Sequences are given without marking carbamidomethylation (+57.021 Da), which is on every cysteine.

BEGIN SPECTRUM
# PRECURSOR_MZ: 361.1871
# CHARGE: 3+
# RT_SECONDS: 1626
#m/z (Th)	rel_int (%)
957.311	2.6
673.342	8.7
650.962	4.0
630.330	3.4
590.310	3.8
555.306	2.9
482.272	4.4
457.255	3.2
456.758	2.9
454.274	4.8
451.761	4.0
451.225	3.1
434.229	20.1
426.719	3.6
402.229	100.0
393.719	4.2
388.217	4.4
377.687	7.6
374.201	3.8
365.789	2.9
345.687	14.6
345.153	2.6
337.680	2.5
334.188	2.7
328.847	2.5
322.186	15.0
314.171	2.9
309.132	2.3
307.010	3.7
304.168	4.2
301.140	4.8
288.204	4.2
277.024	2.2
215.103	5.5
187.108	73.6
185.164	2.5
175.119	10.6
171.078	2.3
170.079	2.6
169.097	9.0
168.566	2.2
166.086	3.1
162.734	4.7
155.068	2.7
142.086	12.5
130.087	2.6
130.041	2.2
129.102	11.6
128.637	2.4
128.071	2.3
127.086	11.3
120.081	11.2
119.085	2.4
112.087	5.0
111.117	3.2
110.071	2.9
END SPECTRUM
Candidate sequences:
1. DVIM[+15.9949]REFR [near certain]
Mods: oxidation on M4
Matched intensity: 61%
Backbone bonds with an ion: 5 of 7
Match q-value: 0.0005
Precursor neutral mass: 1080.539 Da
Order taken from the database: D1-V2, R5-E6
Fragment annotation:
- y(1), 175.119
- y(2), 322.186
- y(4)++, 304.168
- y(5)++, 377.687
- y(6)++, 434.229
- b(2), 215.103
- y(4)-NH3, 590.310
- y(5)-CH4SO++, 345.687
- y(6)-CH4SO++, 402.229
- a(2), 187.108
- immonium R-NH3, 112.087
- immonium F, 120.081

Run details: The material is from Homo sapiens. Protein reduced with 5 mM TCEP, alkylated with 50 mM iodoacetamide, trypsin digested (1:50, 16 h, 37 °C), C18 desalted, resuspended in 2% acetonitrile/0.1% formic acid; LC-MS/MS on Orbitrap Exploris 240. Sample details: treatment: untreated. The enzyme used for digestion was trypsin. Spectra were recorded on Orbitrap Exploris 240 using HCD fragmentation.